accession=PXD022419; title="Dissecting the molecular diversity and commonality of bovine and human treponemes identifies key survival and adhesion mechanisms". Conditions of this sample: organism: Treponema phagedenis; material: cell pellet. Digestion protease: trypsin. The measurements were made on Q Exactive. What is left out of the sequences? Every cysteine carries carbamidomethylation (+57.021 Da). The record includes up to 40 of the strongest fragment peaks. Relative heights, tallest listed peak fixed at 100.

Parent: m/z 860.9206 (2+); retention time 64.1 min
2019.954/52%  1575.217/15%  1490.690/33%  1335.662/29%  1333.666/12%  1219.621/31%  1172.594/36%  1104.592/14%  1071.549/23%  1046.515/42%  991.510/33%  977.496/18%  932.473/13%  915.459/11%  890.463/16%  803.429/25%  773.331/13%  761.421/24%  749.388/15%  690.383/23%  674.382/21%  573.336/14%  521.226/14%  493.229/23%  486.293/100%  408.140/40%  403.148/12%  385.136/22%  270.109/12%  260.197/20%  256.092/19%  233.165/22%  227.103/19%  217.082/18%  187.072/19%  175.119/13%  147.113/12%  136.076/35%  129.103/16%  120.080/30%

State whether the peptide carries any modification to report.
None.

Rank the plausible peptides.
DASEVDLTEAGFPEIK [99%]

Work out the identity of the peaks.
* 120.080 = imm(F)
* 129.103 = y1-H2O
* 147.113 = y1
* 187.072 = b2
* 256.092 = b3-H2O
* 260.197 = y2
* 385.136 = b4-H2O
* 403.148 = b4
* 486.293 = y4
* 690.383 = y6
* 761.421 = y7
* 890.463 = y8
* 991.510 = y9
* 1104.592 = y10
* 1219.621 = y11

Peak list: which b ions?
b2 and b4.

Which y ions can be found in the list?
y1, y2, y4, y6, y7, y8, y9, y10 and y11.

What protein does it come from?
Uncharacterized protein (FUT82_16415, A0A0B7GZK3, Treponema phagedenis), residues 42 to 57.

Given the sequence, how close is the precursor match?
Theory gives m/z 860.9174; the error is then +3.7 ppm.